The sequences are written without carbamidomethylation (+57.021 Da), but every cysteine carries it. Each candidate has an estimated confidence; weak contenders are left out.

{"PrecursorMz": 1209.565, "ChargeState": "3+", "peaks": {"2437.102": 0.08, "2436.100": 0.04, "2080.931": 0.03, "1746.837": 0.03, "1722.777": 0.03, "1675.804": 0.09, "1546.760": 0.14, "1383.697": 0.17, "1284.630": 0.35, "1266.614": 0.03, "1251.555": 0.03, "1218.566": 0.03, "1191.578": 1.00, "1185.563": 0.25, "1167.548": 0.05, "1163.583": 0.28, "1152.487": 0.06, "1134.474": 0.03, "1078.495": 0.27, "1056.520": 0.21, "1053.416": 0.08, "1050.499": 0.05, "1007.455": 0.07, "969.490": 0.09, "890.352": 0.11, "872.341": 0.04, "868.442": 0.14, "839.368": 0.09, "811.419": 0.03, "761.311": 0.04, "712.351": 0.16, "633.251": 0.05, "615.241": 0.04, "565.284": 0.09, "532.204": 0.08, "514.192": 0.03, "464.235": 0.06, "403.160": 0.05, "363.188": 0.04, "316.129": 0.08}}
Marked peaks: 363.188 is y3 +TDK, 464.235 is y4 +T, 565.284 is y5 +T, 712.351 is y6 +F, 811.419 is y7 +V, 868.442 is y8 +G, 969.490 is y9 +T, 1056.520 is y10 +S, 1185.563 is y11 +E, 1284.630 is y12 +V, 1383.697 is y13 +V, 1546.760 is y14 +Y, 1675.804 is y15 +E, 1746.837 is y16 +A, 2436.100 is y22, 1218.566 is y22++, 839.368 is b6, 1007.455 is b8 +PA, 1078.495 is b9 +A, 1191.578 is b10 +I, 1722.777 is b14, 2080.931 is b18, 1167.548 is y11-H2O, 1266.614 is y12-H2O, 1050.499 is a9, 1163.583 is a10, 316.129 is int. PW[+31.9898], 403.160 is int. PW[+31.9898]S, 532.204 is int. PW[+31.9898]SE, 633.251 is int. PW[+31.9898]SET, 2437.102 is y22 isotope
Proposed peptide: FYQERDPAAIPW[+31.9898]SETGAEYVVESTGVFTTTDK
Confidence: very likely
Modifications: dioxidation on W12
Explained intensity: 90%
Measured neutral mass: 3625.673 Da

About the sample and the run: The sample was sourced from Verticillium dahliae JR2. The sample: strain: JR2; material: mycelium; medium: simulated xylem medium; time: 2 days; extract: GFP pull-down eluate. The proteins had been digested by trypsin. Note that the instrument was Q Exactive HF. Note that fragments of known charge are reported as if singly charged.